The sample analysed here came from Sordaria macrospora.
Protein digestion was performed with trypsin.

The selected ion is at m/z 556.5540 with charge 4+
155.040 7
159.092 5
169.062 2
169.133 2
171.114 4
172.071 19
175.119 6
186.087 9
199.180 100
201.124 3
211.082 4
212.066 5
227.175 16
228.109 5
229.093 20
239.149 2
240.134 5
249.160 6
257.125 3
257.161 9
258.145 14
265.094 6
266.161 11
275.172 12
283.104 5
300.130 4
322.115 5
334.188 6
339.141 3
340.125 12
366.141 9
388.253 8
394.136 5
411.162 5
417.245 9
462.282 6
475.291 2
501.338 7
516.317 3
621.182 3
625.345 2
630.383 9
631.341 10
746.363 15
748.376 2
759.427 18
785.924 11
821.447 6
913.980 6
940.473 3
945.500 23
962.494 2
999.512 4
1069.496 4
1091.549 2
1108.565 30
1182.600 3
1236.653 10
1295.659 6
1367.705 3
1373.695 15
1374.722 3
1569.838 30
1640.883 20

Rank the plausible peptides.
LIGNGQAPVHKYWEELLQK
Assignment confidence: 0.99

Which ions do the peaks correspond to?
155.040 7 ?
159.092 5 imm(W)
169.062 2 ?
169.133 2 ?
171.114 4 int(IG)
172.071 19 int(GN)
175.119 6 ?
186.087 9 int(GQ)
199.180 100 a2
201.124 3 ?
211.082 4 ?
212.066 5 ?
227.175 16 b2
228.109 5 ?
229.093 20 int(GNG)
239.149 2 ?
240.134 5 ?
249.160 6 ?
257.125 3 int(GQA)
257.161 9 y2-H2O
258.145 14 y2-NH3
265.094 6 ?
266.161 11 int(HK)
275.172 12 y2
283.104 5 ?
300.130 4 int(NGQ)
322.115 5 ?
334.188 6 int(PVH)
339.141 3 ?
340.125 12 ?
366.141 9 ?
388.253 8 y3
394.136 5 ?
411.162 5 ?
417.245 9 ?
462.282 6 int(PVHK)
475.291 2 ?
501.338 7 y4
516.317 3 ?
621.182 3 ?
625.345 2 int(PVHKY)
630.383 9 y5
631.341 10 b12-NH3²⁺
746.363 15 ?
748.376 2 ?
759.427 18 y6
785.924 11 ?
821.447 6 ?
913.980 6 ?
940.473 3 ?
945.500 23 y7
962.494 2 ?
999.512 4 ?
1069.496 4 ?
1091.549 2 y8-NH3
1108.565 30 y8
1182.600 3 ?
1236.653 10 y9
1295.659 6 ?
1367.705 3 ?
1373.695 15 y10
1374.722 3 ?
1569.838 30 y12
1640.883 20 y13